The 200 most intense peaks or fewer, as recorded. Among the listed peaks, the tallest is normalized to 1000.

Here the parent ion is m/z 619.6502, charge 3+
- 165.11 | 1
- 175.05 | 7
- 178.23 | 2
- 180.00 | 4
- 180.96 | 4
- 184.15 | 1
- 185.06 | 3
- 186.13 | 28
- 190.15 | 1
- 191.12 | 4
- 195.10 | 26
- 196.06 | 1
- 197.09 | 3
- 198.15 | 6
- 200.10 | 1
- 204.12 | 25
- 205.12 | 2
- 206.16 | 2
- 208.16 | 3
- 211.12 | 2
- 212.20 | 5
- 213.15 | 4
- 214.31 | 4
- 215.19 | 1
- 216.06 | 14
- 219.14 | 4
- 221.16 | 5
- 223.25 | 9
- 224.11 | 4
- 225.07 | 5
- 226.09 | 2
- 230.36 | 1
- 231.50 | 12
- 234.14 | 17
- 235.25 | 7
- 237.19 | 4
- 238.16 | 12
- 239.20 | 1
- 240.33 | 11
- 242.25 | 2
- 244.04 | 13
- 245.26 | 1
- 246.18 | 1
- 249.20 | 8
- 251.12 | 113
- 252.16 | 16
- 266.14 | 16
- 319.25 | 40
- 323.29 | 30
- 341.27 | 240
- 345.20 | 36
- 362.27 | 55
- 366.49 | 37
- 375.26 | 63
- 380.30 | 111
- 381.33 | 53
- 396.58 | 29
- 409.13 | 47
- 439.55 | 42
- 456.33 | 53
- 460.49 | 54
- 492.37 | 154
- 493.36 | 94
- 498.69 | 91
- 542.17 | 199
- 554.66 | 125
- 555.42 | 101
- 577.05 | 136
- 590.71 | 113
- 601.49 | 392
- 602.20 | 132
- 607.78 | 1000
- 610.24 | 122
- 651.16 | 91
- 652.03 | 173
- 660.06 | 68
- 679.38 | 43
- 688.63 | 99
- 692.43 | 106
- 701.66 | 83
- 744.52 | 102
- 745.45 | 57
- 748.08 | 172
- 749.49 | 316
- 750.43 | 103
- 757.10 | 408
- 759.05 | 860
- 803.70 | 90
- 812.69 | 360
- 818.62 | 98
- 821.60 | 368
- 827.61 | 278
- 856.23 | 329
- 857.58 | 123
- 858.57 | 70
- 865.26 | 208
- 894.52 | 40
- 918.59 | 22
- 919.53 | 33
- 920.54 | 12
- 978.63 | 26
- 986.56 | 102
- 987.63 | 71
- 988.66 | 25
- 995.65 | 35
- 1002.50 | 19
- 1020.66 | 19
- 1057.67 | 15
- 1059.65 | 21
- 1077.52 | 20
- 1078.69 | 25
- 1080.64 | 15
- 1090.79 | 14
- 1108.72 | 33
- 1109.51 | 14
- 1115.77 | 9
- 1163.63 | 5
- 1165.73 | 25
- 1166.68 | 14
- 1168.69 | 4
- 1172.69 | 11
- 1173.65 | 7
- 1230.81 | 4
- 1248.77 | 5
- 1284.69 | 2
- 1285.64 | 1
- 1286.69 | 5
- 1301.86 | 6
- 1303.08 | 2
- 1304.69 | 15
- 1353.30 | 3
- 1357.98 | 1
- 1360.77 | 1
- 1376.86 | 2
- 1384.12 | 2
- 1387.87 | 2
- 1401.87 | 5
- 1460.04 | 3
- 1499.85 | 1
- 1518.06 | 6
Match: SKEH(+57.02)ANIGTIGHVDHGK
Confidence: tentative
Other contenders: SKEHANIGTIGH(+57.02)VDHGK (doubtful)
Annotation (top candidate):
y2: 204.12
y3: 341.27
y4: 456.33
y6: 692.43
y7: 749.49
y7++: 375.26
y13++: 660.06
y14++: 757.10
y15++: 821.60
y16+++: 590.71
b3: 345.20
b5: 610.24
b8: 894.52
b9: 995.65
b9++: 498.69
b10: 1108.72
b10++: 554.66
b11: 1165.73
b12++: 652.03
b13++: 701.66
b14++: 759.05
b15++: 827.61
b16++: 856.23
y2-H2O: 186.13
y3-H2O: 323.29
y14-H2O++: 748.08
y15-H2O++: 812.69
y15-H2O+++: 542.17
b9-NH3: 978.63
b15-H2O++: 818.62
y7 M+1: 750.43
b11 M+1: 1166.68

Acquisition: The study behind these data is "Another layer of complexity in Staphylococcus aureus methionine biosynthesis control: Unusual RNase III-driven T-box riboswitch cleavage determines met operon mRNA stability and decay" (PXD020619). Species of origin: Staphylococcus aureus subsp. aureus str. Newman. Experimental condition: strain: Newman; material: cells; medium: chemically defined medium without methionine; treatment: methionine addition after methionine deprivation; dose: 10 mM methionine. Enzyme: trypsin. Fragments were measured at unit resolution, so match them within 0.5 m/z.